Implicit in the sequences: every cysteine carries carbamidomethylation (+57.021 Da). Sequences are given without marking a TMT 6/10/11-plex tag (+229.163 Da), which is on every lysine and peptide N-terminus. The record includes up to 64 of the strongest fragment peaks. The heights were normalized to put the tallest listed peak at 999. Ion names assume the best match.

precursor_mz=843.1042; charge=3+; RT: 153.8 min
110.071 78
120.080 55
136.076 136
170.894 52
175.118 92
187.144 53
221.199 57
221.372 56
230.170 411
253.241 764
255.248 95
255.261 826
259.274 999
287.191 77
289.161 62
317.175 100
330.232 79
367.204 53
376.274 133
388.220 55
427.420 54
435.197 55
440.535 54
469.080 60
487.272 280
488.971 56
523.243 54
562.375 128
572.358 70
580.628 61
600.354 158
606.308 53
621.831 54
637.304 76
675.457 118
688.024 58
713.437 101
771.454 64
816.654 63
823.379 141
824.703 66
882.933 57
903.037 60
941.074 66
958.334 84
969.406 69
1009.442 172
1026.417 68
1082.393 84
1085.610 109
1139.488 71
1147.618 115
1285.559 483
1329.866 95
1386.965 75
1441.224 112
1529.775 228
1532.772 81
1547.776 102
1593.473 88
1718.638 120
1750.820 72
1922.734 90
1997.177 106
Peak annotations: 175.118 y(1) | 289.161 y(3) | 637.304 y(6) | 823.379 y(7) | 1009.442 y(9) | 1285.559 y(11) | 287.191 b(1) | 487.272 b(3) | 600.354 b(4) | 713.437 b(5) | 435.197 y(4)-NH3 | 330.232 a(2) | 572.358 a(4) | 120.080 immonium F | 136.076 immonium Y | 230.170 cleaved tag
Candidates, best first: {"GAEILGKDFEGEWGQYGGR": "confident"}
Modifications: only the fixed ones
Elemental formula: C108[13C]8H173N27[15N]2O34
Calculated mass: 2526.2909 Da
Mass error: -0.0 ppm
Backbone bonds with an ion: 10 of 18
Protein: Myosin VI (MGAL_10B023042, A0A8B6H0Z6)
Protein positions: 1218-1236
Measured neutral mass: 2526.291 Da
Stretches of unproven order: A2-E3, G6-D8, F9-E10, G11-E12, G14-Y16

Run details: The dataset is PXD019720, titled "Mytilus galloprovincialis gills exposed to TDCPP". Sample from Mytilus galloprovincialis. The sample: run type: fraction series; material: gills; mixed conditions: control, solvent control (acetone) and TDCPP 10 µg/L at 7 and 28 days; extract: high pH reversed-phase peptide fraction; fraction: fraction 5. The sample was digested using trypsin. Analysis was carried out on LTQ Orbitrap Elite.